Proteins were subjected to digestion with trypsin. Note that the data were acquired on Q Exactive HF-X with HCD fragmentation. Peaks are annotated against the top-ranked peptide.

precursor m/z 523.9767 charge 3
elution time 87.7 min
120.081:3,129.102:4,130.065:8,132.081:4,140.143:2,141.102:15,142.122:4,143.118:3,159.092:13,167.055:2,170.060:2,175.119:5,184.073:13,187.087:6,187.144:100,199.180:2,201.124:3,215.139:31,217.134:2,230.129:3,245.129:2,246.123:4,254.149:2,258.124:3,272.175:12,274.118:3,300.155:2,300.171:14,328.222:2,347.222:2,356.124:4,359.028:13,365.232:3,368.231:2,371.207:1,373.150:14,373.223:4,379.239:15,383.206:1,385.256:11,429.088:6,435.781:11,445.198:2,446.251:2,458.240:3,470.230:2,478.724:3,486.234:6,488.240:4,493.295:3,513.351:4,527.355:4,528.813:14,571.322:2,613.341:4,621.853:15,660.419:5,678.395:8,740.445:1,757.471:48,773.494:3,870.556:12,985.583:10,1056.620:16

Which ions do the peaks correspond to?
y1+ +R = 175.119 | y3+ +PI = 385.256 | y4+ +K = 513.351 | y5+ +F = 660.419 | y6+ +P = 757.471 | y6++ = 379.239 | y7+ +L = 870.556 | y7++ = 435.781 | y8+ +D = 985.583 | y8++ = 493.295 | y9+ +A = 1056.620 | y9++ = 528.813 | y10++ +W = 621.853 | y11++ +L = 678.395 | b2+ +TI = 215.139 | b3+ +L = 328.222 | y3-NH3+ = 368.231 | y6-NH3+ = 740.445 | y10-NH3++ = 613.341 | a2+ = 187.144 | internal-PF-CO = 217.134 | internal-WA-CO = 230.129 | internal-PF = 245.129 | internal-WA = 258.124 | internal-LW-CO = 272.175 | internal-ADL = 300.155 | internal-LW = 300.171 | internal-LWA = 371.207 | internal-WAD = 373.150 | internal-PFK = 373.223 | internal-LWAD = 486.234 | imm(F) = 120.081 | imm(W) = 159.092

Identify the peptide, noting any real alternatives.
1. TILWADLPFKPIR, 0.99

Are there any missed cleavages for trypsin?
No missed sites.

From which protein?
Subunit of tRNA-specific adenosine-34 deaminase (A0A0F7SN77), residues 43 to 55.

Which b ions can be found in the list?
b2 and b3.

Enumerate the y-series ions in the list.
y1, y3, y4, y5, y6, y7, y8, y9, y10 and y11.